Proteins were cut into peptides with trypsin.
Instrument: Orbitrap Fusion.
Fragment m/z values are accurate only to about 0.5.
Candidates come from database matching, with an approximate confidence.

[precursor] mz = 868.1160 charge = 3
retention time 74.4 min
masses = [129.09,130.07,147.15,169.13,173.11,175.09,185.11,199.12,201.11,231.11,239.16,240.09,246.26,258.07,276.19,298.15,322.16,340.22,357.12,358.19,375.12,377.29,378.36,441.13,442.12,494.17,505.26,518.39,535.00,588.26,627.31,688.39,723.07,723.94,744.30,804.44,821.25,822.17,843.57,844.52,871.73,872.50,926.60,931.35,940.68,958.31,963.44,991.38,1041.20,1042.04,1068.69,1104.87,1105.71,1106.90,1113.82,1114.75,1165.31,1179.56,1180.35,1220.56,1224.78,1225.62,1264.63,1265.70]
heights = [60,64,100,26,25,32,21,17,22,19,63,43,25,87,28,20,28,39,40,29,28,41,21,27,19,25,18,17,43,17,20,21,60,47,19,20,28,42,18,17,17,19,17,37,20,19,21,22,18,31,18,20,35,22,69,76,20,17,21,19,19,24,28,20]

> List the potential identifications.
SSTVFTTHTPVPAGIDRFPVDMVK (99%)

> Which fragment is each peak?
129.09: y1-H2O; 147.15: y1; 175.09: b2; 246.26: y2; 258.07: b3-H2O; 276.19: b3; 357.12: b4-H2O; 375.12: b4; 377.29: y3; 627.31: y17^3; 688.39: y6; 723.07: y13^2; 821.25: y15^2; 871.73: y16^2; 958.31: b18^2; 991.38: y8; 1041.20: y19^2; 1113.82: b21^2; 1114.75: y20^2; 1179.56: b22^2

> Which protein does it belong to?
glycogen phosphorylase (MSMEG_4915, A0R1Y2), residues 314 to 337.